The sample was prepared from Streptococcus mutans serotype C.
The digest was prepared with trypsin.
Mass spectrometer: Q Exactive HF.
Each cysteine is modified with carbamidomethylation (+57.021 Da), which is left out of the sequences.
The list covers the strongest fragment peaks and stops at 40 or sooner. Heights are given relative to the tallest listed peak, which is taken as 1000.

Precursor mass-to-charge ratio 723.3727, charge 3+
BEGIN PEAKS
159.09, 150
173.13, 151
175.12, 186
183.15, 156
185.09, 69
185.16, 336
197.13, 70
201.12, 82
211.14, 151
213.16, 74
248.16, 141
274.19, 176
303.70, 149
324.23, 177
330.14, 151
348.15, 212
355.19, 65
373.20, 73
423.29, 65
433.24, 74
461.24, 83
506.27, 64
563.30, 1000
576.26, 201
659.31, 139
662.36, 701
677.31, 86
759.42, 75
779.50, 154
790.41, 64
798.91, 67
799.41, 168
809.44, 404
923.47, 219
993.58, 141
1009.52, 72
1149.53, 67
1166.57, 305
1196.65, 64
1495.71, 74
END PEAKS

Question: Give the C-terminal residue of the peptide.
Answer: It is arginine (R).

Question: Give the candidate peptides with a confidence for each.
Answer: VLPSYIDTIDQNFVGSLMR (0.99)

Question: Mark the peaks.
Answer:
563.30 y5
662.36 y6
809.44 y7
185.16 a2
1166.57 y10
923.47 y8
348.15 int(PSY)
576.26 int(PSYID)
175.12 y1
183.15 int(LP-CO)
211.14 int(LP)
173.13 int(SL-CO)
330.14 int(PSY-H2O)
461.24 int(LPSY)
201.12 int(SL)
1495.71 y13
213.16 b2
185.09 int(PS)
1149.53 y10-NH3
506.27 y4

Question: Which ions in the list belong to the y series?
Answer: y1, y4, y5, y6, y7, y8, y10 and y13.

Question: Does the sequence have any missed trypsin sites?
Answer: None present.

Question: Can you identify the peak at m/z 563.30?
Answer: The peak at m/z 563.30 belongs to y5, i.e. the last 5 residues (GSLMR), charge 1+.